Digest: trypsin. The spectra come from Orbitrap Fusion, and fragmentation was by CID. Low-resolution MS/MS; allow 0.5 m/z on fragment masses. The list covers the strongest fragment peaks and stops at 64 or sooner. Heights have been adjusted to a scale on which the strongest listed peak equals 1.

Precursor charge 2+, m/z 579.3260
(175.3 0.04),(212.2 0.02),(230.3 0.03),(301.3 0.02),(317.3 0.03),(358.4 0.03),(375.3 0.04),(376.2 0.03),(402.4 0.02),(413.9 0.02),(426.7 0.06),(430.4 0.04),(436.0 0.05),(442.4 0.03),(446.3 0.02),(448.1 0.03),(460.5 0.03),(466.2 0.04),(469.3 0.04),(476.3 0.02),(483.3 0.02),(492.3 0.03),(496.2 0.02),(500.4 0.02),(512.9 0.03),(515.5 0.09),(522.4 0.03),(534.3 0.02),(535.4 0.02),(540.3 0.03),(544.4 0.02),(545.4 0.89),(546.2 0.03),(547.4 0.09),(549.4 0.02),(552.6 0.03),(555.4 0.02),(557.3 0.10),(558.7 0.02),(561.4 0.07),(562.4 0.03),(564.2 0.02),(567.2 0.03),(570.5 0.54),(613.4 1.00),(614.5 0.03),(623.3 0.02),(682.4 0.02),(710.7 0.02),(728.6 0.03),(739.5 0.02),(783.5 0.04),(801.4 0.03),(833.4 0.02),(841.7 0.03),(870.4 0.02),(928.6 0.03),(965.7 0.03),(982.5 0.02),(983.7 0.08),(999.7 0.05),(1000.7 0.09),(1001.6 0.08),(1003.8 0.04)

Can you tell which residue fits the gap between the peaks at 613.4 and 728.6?
Measured gap 115.2 versus residue mass 115.0: a match to aspartate (D).

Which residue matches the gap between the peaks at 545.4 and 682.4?
Subtraction gives 137.0, which matches the residue mass of histidine (H) (137.1).

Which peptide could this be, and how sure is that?
- (tmt)-SLDHTSIR (confidence 0.99)

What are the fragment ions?
y5 at 613.4, b3 at 545.4, parent-H2O++ at 570.5, b7 at 983.7, y1 at 175.3, b2 at 430.4, y3 at 375.3, b5 at 783.5, y3-NH3 at 358.4, b7-H2O at 965.7, y5 M+1 at 614.5, y6 at 728.6, b1 at 317.3, y4 at 476.3, b4 at 682.4, a2 at 402.4

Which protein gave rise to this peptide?
Cytochrome c1, heme protein, mitochondrial (Cyc1, Q9D0M3), residues 104 to 111.

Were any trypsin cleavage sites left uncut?
No missed sites.

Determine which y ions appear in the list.
y1, y3, y4, y5 and y6.

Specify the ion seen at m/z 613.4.
The peak at m/z 613.4 is assigned to y5, which represents the last 5 residues (HTSIR), charge 1+.